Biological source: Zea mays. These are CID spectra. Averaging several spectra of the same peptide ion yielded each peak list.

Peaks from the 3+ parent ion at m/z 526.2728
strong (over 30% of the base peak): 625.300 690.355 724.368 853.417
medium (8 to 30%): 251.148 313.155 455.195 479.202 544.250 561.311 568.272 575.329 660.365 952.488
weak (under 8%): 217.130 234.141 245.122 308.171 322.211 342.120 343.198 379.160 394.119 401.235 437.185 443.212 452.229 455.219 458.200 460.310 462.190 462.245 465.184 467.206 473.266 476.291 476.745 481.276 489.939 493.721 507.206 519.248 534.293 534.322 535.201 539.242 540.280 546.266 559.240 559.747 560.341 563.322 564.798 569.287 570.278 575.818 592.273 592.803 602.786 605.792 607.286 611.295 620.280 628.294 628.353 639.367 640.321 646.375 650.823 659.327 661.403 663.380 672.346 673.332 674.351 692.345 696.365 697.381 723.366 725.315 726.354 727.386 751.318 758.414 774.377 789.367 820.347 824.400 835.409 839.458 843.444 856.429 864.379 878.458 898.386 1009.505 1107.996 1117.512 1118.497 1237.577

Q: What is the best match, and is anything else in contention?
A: LHGM[+15.9949]LGVYDDILSK, confident

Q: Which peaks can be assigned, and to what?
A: y(7) at 853.417; y(6) at 690.355; b(7) at 724.368; b(6) at 625.300; b(6)-CH4SO at 561.311; b(4) at 455.195; b(5) at 568.272; y(5) at 575.329; y(8) at 952.488; b(6)(2+) at 313.155; b(7)-CH4SO at 660.365; b(2) at 251.148; a(5) at 540.280; y(13)-H2O(2+) at 723.366; y(9) at 1009.505; b(10) at 1117.512; b(6)-H2O at 607.286; b(10) M+1 at 1118.497; internal YDDI at 507.206; y(2) at 234.141; y(4) at 460.310; b(10)(2+) at 559.240; b(3) at 308.171; internal HGM[+15.9949] at 342.120; internal YDD at 394.119; b(4)-H2O at 437.185; b(12)(2+) at 672.346; y(7)-H2O at 835.409; y(8)(2+) at 476.745; y(6)-NH3 at 673.332

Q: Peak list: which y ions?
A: y2, y4, y5, y6, y7, y8 and y9.

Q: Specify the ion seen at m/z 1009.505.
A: At m/z 1009.505 the ion is y(9), which denotes the last 9 residues (GVYDDILSK), charge 1+.

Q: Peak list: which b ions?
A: b2, b3, b4, b5, b6, b7, b10 and b12.